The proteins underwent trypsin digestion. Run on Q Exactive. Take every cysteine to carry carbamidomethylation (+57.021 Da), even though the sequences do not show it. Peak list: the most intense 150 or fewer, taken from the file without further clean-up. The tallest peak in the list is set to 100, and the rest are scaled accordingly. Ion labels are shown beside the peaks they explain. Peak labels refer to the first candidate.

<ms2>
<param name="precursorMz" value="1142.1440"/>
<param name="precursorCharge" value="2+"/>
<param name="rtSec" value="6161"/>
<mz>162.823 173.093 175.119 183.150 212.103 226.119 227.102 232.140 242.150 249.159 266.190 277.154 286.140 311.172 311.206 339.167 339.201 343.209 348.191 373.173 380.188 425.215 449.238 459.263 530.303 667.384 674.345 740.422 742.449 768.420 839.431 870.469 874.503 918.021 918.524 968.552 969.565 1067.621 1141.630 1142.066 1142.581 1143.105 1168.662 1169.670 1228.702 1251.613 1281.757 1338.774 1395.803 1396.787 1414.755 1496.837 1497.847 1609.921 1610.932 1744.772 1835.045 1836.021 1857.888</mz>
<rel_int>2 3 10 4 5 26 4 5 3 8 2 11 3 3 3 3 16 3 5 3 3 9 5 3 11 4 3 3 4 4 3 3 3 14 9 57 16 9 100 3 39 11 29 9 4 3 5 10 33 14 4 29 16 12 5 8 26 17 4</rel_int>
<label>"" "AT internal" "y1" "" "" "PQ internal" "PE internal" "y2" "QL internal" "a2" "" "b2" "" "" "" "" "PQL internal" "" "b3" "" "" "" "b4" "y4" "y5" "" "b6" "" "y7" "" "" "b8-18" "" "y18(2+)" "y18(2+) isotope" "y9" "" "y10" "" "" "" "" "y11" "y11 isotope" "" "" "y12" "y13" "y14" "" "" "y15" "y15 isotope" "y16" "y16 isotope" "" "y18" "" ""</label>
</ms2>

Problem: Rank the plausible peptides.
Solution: LYATPQLTGGITVPELVAQVGR
Chance of being right: 0.99
Next best: n/a